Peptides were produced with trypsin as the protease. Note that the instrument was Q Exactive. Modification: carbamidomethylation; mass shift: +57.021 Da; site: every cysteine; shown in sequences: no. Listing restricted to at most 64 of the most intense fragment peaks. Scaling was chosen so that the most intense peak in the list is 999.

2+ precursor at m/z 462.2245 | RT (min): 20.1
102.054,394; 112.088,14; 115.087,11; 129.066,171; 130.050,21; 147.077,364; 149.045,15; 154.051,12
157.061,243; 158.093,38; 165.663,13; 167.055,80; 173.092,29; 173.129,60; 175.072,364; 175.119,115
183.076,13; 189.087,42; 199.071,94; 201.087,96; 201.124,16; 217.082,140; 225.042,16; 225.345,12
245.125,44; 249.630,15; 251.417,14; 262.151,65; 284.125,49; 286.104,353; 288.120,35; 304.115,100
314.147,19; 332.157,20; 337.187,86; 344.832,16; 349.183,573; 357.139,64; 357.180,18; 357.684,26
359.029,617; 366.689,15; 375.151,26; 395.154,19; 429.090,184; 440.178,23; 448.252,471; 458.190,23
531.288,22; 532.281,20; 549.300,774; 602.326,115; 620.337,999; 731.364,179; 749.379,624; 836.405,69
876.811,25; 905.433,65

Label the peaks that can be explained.
| m/z | ion |
|---|---|
| 175.119 | y1+ |
| 262.151 | y2+ |
| 349.183 | y3+ |
| 448.252 | y4+ |
| 549.300 | y5+ |
| 620.337 | y6+ |
| 749.379 | y7+ |
| 836.405 | y8+ |
| 175.072 | b2+ |
| 304.115 | b3+ |
| 375.151 | b4+ |
| 158.093 | y1-NH3+ |
| 245.125 | y2-NH3+ |
| 332.157 | y3-NH3+ |
| 531.288 | y5-H2O+ |
| 602.326 | y6-H2O+ |
| 731.364 | y7-H2O+ |
| 157.061 | b2-H2O+ |
| 286.104 | b3-H2O+ |
| 357.139 | b4-H2O+ |
| 458.190 | b5-H2O+ |
| 147.077 | a2+ |
| 173.092 | int AT |
| 173.129 | int TV-CO |
| 183.076 | int EA-H2O |
| 189.087 | int SE-CO |
| 199.071 | int SE-H2O |
| 201.087 | int EA |
| 201.124 | int TV |
| 217.082 | int SE |
| 288.120 | int SEA |
| 102.054 | immonium E |
| 112.088 | immonium R-NH3 |

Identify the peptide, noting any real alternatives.
  SSEATVSSR - near certain

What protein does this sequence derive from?
Male fertility factor kl3 (kl-3, A8Y5B7), residues 228 to 236.